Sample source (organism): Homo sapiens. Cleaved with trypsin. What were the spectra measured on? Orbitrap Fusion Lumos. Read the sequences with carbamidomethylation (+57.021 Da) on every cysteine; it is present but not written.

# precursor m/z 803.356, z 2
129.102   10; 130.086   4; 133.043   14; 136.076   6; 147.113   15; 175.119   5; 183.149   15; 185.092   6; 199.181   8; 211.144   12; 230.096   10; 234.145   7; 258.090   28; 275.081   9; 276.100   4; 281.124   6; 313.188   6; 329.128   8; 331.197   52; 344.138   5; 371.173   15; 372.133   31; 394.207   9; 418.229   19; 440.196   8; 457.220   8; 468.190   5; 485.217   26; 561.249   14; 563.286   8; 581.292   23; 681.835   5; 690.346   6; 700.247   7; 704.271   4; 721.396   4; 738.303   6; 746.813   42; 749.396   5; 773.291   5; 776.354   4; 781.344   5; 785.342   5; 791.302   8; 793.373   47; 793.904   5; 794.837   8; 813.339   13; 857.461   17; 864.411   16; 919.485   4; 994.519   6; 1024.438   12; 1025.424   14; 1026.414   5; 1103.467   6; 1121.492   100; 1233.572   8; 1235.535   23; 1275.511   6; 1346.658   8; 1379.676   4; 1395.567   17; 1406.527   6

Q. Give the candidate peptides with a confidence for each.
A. LPCNPCAPDYSPSK, probability 99%

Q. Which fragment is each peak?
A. y_1 at 147.11 | y_2 at 234.15 | y_3 at 331.20 | y_4 at 418.23 | y_5 at 581.29 | y_7 at 793.37 | y_8 at 864.41 | y_9 at 1024.44 | y_10 at 1121.49 | y_10^2 at 561.25 | y_11 at 1235.54 | y_12 at 1395.57 | y_13^2 at 746.81 | b_2 at 211.14 | b_3 at 371.17 | b_4 at 485.22 | b_7 at 813.34 | b_9 at 1025.42 | b_11 at 1275.51 | y_1-H2O at 129.10 | y_1-NH3 at 130.09 | y_3-H2O at 313.19 | y_5-H2O at 563.29 | y_13-NH3^2 at 738.30 | b_4-NH3 at 468.19 | a_2 at 183.15 | a_4 at 457.22 | a_7 at 785.34 | p-NH3^2 at 794.84 | int. SP at 185.09 | int. PC-CO at 230.10 | int. PC at 258.09 | int. CN at 275.08 | int. PCA at 329.13 | int. PCN at 372.13 | int. PCAPDY at 704.27 | imm. C(cam) at 133.04 | imm. Y at 136.08

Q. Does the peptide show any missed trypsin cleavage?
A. No missed cleavages.

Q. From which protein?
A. Keratin, type I cuticular Ha5 (KRT35, Q92764), residues 408 to 421.

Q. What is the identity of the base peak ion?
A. You are looking at y_10 at m/z 1121.492, which corresponds to the last 10 residues (PCAPDYSPSK), charge 1+.